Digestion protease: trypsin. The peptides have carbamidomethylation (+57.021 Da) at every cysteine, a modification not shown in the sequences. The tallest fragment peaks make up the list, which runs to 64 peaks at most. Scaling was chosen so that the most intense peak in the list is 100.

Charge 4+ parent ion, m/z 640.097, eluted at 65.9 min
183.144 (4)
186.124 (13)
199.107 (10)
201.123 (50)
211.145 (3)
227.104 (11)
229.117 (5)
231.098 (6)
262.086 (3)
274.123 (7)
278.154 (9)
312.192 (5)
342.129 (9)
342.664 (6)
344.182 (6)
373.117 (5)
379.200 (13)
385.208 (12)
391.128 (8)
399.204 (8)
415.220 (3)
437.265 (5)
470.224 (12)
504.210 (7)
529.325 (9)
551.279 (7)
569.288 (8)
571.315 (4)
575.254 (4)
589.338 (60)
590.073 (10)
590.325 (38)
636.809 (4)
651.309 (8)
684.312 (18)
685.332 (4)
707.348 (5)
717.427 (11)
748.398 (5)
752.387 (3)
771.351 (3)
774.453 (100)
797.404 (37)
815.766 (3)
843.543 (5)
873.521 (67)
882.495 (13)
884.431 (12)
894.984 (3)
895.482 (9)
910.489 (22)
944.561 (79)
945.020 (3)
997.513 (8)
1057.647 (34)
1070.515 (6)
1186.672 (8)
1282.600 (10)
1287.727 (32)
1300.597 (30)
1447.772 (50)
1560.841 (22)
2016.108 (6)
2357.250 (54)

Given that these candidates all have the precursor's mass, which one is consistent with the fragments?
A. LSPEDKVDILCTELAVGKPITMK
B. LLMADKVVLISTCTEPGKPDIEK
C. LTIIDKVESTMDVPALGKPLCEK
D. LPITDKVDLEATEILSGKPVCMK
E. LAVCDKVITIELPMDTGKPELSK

Best fit: A
Tally of matched b and y ions: 21 for A, 0 for B, 0 for C, 3 for D and 1 for E.

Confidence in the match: 99%
Labelled peaks: 186.124 [GK internal], 199.107 [PE-CO internal], 201.123 [b2+], 211.145 [PI internal], 227.104 [PE internal], 229.117 [DI internal], 231.098 [TE internal], 262.086 [CT internal], 274.123 [LC internal], 278.154 [y2+], 312.192 [PIT internal], 342.129 [PED internal], 344.182 [TEL internal], 373.117 [CTE-H2O internal], 379.200 [y3+], 385.208 [b7++], 391.128 [CTE internal], 415.220 [TELA internal], 437.265 [y8++], 470.224 [PEDK internal], 504.210 [LCTE internal], 529.325 [y10++], 569.288 [PEDKV internal], 589.338 [y5+], 717.427 [y6+], 752.387 [b7-NH3+], 774.453 [y7+], 873.521 [y8+], 884.431 [b8+], 894.984 [y16++], 944.561 [y9+], 997.513 [b9+], 1057.647 [y10+], 1186.672 [y11+], 1287.727 [y12+], 1447.772 [y13+], 1560.841 [y14+], 2016.108 [y18+], 2357.250 [y21+]